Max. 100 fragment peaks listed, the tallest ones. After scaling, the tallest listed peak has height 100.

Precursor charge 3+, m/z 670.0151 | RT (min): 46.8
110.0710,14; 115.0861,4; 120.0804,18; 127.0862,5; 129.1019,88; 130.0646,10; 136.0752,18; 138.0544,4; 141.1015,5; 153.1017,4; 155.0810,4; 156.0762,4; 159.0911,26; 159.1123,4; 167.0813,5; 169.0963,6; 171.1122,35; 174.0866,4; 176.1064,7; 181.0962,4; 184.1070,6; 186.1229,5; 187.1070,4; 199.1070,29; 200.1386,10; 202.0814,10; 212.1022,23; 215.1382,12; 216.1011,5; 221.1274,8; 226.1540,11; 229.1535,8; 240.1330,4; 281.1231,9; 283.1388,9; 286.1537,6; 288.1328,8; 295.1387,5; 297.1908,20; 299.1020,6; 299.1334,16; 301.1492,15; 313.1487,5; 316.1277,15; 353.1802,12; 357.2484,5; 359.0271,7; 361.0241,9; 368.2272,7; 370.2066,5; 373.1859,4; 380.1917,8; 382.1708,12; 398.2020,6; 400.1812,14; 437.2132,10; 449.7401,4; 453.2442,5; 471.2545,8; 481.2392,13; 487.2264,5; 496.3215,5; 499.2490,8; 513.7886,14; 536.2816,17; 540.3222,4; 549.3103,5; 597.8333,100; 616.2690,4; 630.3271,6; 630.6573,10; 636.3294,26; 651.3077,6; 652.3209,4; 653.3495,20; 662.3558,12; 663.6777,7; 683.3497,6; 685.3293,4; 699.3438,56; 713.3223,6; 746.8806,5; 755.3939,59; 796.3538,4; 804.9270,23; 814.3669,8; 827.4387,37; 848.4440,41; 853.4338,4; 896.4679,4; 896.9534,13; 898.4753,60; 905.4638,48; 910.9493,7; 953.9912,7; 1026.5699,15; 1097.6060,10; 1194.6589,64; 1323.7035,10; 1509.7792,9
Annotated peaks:
437.2132: y3
536.2816: y4
699.3438: y5
827.4387: y6
898.4753: y7
449.7401: y7++
1026.5699: y8
513.7886: y8++
1097.6060: y9
549.3103: y9++
1194.6589: y10
597.8333: y10++
1323.7035: y11
662.3558: y11++
1509.7792: y12
755.3939: y12++
804.9270: y13++
848.4440: y14++
905.4638: y15++
953.9912: y16++
636.3294: y16+++
199.1070: b2
313.1487: b3
400.1812: b4
499.2490: b5
685.3293: b6
814.3669: b7
653.3495: y11-H2O++
746.8806: y12-NH3++
896.4679: y15-H2O++
896.9534: y15-NH3++
181.0962: b2-H2O
295.1387: b3-H2O
382.1708: b4-H2O
481.2392: b5-H2O
796.3538: b7-H2O
171.1122: a2
471.2545: a5
141.1015: internal PA-CO
159.1123: internal SV-CO
169.0963: internal PA
174.0866: internal NS-CO
184.1070: internal PN-CO
187.1070: internal SV
200.1386: internal AK
202.0814: internal NS
212.1022: internal PN
281.1231: internal PNS-H2O
283.1388: internal NSV-H2O
286.1537: internal VW
288.1328: internal WE-CO
297.1908: internal PAK
299.1334: internal PNS
301.1492: internal NSV
316.1277: internal WE
368.2272: internal PAKA
373.1859: internal SVW
398.2020: internal PNSV
487.2264: internal NSVW
496.3215: internal PAKAK
713.3223: internal PNSVWE
120.0804: imm F
136.0752: imm Y
159.0911: imm W
Match: TPNSVWEPAKAKYVFRD
Match probability: 99%
Other contenders: none
Calculated mass: 2007.0214 Da
Precursor mass error: +1.0 ppm
Intensity explained: 78%
Bond coverage: 14 of 16
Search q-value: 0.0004
Precursor neutral mass: 2007.023 Da
Order not fixed by the main ion series: F15-D17

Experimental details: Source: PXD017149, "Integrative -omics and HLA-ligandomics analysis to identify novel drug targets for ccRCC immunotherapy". Sample organism: Homo sapiens. Sample conditions: material: tumor tissue; clinical group: clear cell renal cell carcinoma; extract: HLA class II peptides (Tü39 and L243 immunoprecipitation). Protease: none. The instrument in this experiment was LTQ Orbitrap; ions were fragmented by HCD.